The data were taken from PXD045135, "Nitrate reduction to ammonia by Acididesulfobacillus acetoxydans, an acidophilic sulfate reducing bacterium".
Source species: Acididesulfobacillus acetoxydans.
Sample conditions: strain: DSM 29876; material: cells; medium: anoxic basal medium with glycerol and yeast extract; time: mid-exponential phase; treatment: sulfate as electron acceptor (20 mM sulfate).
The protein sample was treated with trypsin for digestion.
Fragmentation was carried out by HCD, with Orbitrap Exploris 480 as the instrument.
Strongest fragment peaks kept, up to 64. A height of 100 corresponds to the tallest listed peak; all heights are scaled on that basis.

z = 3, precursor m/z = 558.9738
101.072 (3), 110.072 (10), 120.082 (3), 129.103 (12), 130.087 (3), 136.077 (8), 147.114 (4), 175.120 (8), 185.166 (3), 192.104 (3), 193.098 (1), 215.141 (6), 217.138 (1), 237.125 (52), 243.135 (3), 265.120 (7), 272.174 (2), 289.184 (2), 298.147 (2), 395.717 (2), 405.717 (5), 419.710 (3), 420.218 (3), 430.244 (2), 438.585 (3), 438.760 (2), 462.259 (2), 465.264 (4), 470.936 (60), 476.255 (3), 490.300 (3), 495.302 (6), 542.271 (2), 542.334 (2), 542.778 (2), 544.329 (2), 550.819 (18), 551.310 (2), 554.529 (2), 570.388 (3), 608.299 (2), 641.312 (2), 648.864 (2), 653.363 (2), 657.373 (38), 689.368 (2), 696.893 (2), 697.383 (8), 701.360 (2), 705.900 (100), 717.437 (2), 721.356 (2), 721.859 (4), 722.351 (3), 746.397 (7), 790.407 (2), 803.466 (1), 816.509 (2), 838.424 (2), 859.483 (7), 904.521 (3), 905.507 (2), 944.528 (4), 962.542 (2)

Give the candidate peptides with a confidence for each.
1. TYPPERDVFGLKPR (firm)

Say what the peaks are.
175.120: y1, 272.174: y2, 717.437: y6, 816.509: y7, 544.329: y9²⁺, 657.373: y11²⁺, 438.585: y11³⁺, 705.900: y12²⁺, 470.936: y12³⁺, 265.120: b2, 648.864: y11-NH3²⁺, 696.893: y12-H2O²⁺, 697.383: y12-NH3²⁺, 237.125: a2, 120.082: immonium F, 136.077: immonium Y
Another precursor seems to contribute: SGIGRETHLMMLDHYSQKK (4+), giving 147.114: y1, 490.300: y4, 653.363: y5, 701.360: b7, 838.424: b8